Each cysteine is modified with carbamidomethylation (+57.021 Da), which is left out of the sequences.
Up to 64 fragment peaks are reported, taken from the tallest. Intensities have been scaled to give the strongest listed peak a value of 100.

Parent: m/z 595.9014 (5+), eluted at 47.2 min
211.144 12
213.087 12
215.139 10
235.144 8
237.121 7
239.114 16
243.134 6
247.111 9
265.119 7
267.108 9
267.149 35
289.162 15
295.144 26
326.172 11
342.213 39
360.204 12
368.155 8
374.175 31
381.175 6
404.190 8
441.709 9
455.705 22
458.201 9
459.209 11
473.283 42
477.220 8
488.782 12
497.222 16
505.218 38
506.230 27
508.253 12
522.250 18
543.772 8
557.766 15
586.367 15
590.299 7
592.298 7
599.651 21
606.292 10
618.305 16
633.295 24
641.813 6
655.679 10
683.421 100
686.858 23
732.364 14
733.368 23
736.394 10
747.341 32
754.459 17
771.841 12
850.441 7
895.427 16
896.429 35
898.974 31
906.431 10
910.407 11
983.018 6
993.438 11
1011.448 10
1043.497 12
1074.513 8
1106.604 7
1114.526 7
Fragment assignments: [(211.144, "PI internal"), (213.087, "PD internal"), (215.139, "IE-CO internal"), (239.114, "b2+"), (243.134, "IE internal"), (265.119, "YT internal"), (267.108, "HE internal"), (289.162, "y2+"), (326.172, "PDI internal"), (342.213, "y6++"), (368.155, "b3+"), (374.175, "b6++"), (381.175, "PAPD internal"), (455.705, "b7++"), (473.283, "y4+"), (477.220, "a4+"), (497.222, "b8-H2O++"), (505.218, "b4+"), (506.230, "b8++"), (586.367, "y5+"), (592.298, "precursor-H2O^5"), (599.651, "y17+++"), (618.305, "b5+"), (655.679, "y19+++"), (683.421, "y6+"), (686.858, "y13++"), (736.394, "y14++"), (747.341, "b6+"), (754.459, "y7+"), (850.441, "y16++"), (898.974, "y17++"), (910.407, "b7+"), (983.018, "y19++"), (993.438, "b8-H2O+"), (1011.448, "b8+"), (1106.604, "y11+")]
Potential peptides:
- THEHIEYTPAPDIVHESAGHAPIIANR [99%]
Elemental formula: C131H199N39O41
Theoretical neutral mass: 2974.4686 Da
Precursor mass error: +0.7 ppm
Bond coverage: 17 of 26
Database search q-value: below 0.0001
Protein: Aromatic amino acid hydroxylase, biopterin-dependent (MXAN_5127, Q1D242)
Location: 116-142
Protein's organism: Myxococcus xanthus
Measured neutral mass: 2974.471 Da
Residues the ladder does not order: T1-H2, P9-A10, D12-I13, H15-E16, S17-H20, I24-A25, N26-R27
Probable second peptide in the scan: FFYVQTDGGR, 2+, precursor 595.29. Ions: b2+ 295.144, y4+ 404.190, y6+ 633.295, y7+ 732.364, y8+ 895.427

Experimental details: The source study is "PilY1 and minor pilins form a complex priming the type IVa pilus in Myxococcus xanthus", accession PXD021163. This sample is of Myxococcus xanthus DK 1622 origin. Sample conditions: strain: DK1622 derivative. The digestion used trypsin. Mass spectrometer: Q Exactive.